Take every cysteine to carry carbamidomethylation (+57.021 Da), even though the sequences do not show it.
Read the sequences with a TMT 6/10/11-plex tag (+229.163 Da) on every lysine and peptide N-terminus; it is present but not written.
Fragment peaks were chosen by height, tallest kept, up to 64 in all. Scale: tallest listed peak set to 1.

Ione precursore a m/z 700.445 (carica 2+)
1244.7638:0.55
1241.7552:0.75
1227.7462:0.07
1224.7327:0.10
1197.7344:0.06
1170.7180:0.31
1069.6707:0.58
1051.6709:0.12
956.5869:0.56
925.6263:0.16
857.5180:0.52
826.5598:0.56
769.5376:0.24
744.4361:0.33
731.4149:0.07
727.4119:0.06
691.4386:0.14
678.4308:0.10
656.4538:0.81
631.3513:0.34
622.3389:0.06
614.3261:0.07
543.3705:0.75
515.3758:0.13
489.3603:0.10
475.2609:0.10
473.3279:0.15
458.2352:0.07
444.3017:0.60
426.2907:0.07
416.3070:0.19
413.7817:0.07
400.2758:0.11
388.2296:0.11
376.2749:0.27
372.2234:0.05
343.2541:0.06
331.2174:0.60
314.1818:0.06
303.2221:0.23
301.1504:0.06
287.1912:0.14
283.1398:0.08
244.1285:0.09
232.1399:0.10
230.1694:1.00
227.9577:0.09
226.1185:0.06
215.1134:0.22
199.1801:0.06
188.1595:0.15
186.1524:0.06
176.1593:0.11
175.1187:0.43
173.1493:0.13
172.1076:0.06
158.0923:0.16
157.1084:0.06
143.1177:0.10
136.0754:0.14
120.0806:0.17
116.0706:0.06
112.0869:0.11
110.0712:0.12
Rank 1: TLVLIGVSGVGR 99%
Modified residues: only the fixed ones; Calculated monoisotopic mass: 1398.8761 Da; Intensity explained: 69%; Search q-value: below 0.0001; Order not fixed by the main ion series: none
Peak annotations: 175.1187 (y1); 232.1399 (y2); 388.2296 (y4); 475.2609 (y5); 631.3513 (y7); 744.4361 (y8); 857.5180 (y9); 956.5869 (y10); 331.2174 (b1); 444.3017 (b2); 543.3705 (b3); 656.4538 (b4); 769.5376 (b5); 826.5598 (b6); 925.6263 (b7); 1069.6707 (b9); 157.1084 (y1-H2O); 158.0923 (y1-NH3); 215.1134 (y2-NH3); 314.1818 (y3-NH3); 458.2352 (y5-NH3); 614.3261 (y7-NH3); 727.4119 (y8-NH3); 426.2907 (b2-H2O); 1051.6709 (b9-H2O); 303.2221 (a1); 416.3070 (a2); 515.3758 (a3); 691.4386 (precursor-H2O++); 226.1185 (GVS-H2O internal); 244.1285 (GVS internal); 301.1504 (GVSG internal); 112.0869 (Imm-R-NH3); 230.1694 (tag ion)

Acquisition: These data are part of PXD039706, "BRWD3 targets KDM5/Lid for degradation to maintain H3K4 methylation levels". Source organism: Drosophila melanogaster. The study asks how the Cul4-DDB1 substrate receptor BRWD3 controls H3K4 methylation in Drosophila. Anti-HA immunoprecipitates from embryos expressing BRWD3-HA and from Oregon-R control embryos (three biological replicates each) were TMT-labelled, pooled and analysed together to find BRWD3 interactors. Conditions of this sample: material: embryos; time: 18-24 h after egg laying; extract: anti-HA immunoprecipitation; mixed conditions: BRWD3-HA IP and Oregon-R control IP, 3 replicates each. The protease here was trypsin. Fragment spectra were generated by HCD and measured on Orbitrap Fusion.